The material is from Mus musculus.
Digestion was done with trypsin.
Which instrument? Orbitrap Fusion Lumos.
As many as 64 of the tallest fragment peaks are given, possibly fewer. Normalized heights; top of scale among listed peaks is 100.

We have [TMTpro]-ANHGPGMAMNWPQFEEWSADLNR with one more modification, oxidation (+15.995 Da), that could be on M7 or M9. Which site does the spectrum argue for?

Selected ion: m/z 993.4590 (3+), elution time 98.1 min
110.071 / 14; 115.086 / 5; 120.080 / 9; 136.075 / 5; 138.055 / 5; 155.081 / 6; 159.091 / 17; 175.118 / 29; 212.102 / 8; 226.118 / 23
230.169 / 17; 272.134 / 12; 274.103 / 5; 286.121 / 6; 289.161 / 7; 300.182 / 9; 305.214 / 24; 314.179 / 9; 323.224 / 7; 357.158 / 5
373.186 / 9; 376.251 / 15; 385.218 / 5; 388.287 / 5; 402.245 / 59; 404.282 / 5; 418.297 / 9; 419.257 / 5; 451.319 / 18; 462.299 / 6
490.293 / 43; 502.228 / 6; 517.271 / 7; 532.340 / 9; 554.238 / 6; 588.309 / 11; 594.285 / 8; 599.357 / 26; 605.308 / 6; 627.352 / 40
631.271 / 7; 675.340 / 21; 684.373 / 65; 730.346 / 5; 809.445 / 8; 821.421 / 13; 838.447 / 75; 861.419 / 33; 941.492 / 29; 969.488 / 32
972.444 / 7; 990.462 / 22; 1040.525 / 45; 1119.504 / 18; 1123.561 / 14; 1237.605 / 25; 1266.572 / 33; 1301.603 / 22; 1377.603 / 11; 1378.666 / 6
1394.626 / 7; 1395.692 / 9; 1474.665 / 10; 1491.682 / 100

The ion evidence from b7 at 969.488 and b8 at 1040.525 matches a modified M9 and not a modification on M7. site: M9 | peptide: [TMTpro]-ANHGPGMAM[Oxidation]NWPQFEEWSADLNR.

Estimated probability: 0.99
Assignments: 175.118: y1; 289.161: y2; 402.245: y3; 517.271: y4; 588.309: y5; 675.340: y6; 861.419: y7; 990.462: y8; 1119.504: y9; 1266.572: y10; 1394.626: y11; 1491.682: y12; 376.251: b1; 490.293: b2; 627.352: b3; 314.179: b3²⁺; 684.373: b4; 838.447: b6; 969.488: b7; 1040.525: b8; 594.285: b9²⁺; 1301.603: b10; 272.134: y2-NH3; 385.218: y3-NH3; 972.444: y8-H2O; 1377.603: y11-NH3; 1474.665: y12-NH3; 821.421: b6-NH3; 1123.561: b9-CH4SO; 1237.605: b10-CH4SO; 462.299: a2; 599.357: a3; 941.492: a7; 155.081: internal GP; 212.102: internal GPG; 226.118: internal PQ; 274.103: internal SAD; 286.121: internal PGM; 357.158: internal PGMA; 373.186: internal PQF; 502.228: internal PQFE; 631.271: internal PQFEE; 110.071: imm. H; 120.080: imm. F; 159.091: imm. W; 305.214: cleaved tag